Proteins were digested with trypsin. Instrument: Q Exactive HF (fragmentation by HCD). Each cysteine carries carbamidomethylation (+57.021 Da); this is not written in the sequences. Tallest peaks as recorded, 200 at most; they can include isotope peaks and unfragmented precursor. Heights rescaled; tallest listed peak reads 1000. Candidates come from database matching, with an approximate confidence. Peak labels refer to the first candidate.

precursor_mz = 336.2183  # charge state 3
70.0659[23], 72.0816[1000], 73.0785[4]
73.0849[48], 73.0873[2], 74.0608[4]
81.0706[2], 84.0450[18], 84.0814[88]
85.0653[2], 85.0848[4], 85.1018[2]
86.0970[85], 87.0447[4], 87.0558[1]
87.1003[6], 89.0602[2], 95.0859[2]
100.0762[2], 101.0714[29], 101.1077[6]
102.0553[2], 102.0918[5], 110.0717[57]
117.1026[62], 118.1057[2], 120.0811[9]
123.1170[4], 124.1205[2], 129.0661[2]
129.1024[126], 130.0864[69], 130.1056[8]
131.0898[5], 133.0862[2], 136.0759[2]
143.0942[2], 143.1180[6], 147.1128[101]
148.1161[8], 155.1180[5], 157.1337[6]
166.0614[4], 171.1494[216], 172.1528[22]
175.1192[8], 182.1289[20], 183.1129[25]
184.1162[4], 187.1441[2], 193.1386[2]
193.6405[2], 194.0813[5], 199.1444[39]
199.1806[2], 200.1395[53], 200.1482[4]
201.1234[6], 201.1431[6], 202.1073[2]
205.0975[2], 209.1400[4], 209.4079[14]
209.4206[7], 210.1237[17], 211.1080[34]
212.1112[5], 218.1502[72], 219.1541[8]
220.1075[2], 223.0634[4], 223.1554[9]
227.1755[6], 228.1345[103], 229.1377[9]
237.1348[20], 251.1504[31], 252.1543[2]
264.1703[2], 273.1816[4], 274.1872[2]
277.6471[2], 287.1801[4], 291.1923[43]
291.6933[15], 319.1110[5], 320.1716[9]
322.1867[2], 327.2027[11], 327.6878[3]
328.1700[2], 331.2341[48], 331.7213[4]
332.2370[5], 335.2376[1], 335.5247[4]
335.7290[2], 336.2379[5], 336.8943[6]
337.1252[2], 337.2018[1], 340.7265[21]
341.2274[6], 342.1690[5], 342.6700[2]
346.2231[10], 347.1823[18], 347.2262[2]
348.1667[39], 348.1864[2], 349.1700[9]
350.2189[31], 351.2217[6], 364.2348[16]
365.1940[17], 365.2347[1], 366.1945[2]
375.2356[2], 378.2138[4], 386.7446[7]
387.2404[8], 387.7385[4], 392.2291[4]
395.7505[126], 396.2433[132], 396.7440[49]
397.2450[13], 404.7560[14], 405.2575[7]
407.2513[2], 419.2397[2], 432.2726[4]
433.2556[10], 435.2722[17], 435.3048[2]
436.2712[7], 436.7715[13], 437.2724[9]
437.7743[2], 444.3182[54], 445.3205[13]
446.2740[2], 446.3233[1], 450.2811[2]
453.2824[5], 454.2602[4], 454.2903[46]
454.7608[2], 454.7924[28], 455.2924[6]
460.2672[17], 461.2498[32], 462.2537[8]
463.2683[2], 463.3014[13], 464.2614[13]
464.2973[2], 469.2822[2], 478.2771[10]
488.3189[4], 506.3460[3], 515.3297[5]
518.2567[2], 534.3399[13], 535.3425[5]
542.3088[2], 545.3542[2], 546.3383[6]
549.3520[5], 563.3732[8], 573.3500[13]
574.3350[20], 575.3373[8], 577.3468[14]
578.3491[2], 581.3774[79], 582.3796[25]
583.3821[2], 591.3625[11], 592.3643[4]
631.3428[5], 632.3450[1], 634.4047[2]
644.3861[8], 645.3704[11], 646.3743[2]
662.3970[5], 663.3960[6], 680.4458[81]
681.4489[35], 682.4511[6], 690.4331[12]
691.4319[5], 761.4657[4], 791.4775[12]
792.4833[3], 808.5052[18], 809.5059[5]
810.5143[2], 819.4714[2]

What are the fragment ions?
- 147.1128: y(1) +K
- 74.0608: y(1)²⁺
- 218.1502: y(2) +A
- 331.2341: y(3) +L
- 444.3182: y(4) +L
- 581.3774: y(5) +H
- 291.1923: y(5)²⁺
- 680.4458: y(6) +V
- 340.7265: y(6)²⁺
- 808.5052: y(7) +Q
- 404.7560: y(7)²⁺
- 454.2903: y(8)²⁺ +V
- 199.1444: b(2) +VV
- 327.2027: b(3) +Q
- 129.1024: y(1)-H2O
- 130.0864: y(1)-NH3
- 200.1395: y(2)-H2O
- 201.1234: y(2)-NH3
- 791.4775: y(7)-NH3
- 396.2433: y(7)-NH3²⁺
- 171.1494: a(2)
- 199.1806: internal LL-CO
- 209.1400: internal VH-CO
- 223.1554: internal HL-CO
- 227.1755: internal LL
- 228.1345: internal VQ
- 237.1348: internal VH
- 251.1504: internal HL
- 350.2189: internal VHL
- 364.2348: internal HLL
- 365.1940: internal QVH
- 435.2722: internal HLLA
- 463.3014: internal VHLL
- 464.2614: internal VQVH
- 478.2771: internal QVHL
- 72.0816: V immonium
- 84.0450: Q-NH3 immonium
- 84.0814: K-NH3 immonium
- 86.0970: L/I immonium
- 101.0714: Q immonium
- 101.1077: K immonium
- 110.0717: H immonium
- 73.0849: V immonium+i
- 85.0848: K-NH3 immonium+i
- 87.1003: L/I immonium+i
- 130.1056: y(1)-H2O+i
- 131.0898: y(1)-NH3+i
- 148.1161: y(1)+i
- 172.1528: a(2)+i
- 200.1482: b(2)+i
- 201.1431: y(2)-H2O+i
- 219.1541: y(2)+i
- 229.1377: internal VQ+i
- 252.1543: internal HL+i
- 291.6933: y(5)²⁺+i
- 332.2370: y(3)+i
- 341.2274: y(6)²⁺+i
- 351.2217: internal VHL+i
- 365.2347: internal HLL+i
- 366.1945: internal QVH+i
- 396.7440: y(7)-NH3²⁺+i
- 397.2450: y(7)-NH3²⁺+2i
- 405.2575: y(7)²⁺+i
- 436.2712: internal HLLA+i
- 445.3205: y(4)+i
- 446.3233: y(4)+2i
- 454.7924: y(8)²⁺+i
- 455.2924: y(8)²⁺+2i
- 582.3796: y(5)+i
- 583.3821: y(5)+2i
- 681.4489: y(6)+i
- 682.4511: y(6)+2i
- 792.4833: y(7)-NH3+i
- 809.5059: y(7)+i
- 810.5143: y(7)+2i

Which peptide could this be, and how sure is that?
VVQVHLLAK
Chance of being right: 99%

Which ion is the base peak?
The annotation at m/z 72.0816 is V immonium, which stands for the immonium ion of valine.

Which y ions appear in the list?
y1, y2, y3, y4, y5, y6, y7 and y8.

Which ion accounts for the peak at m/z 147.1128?
You are looking at y(1) at m/z 147.1128, which corresponds to the last residue (K), charge 1+.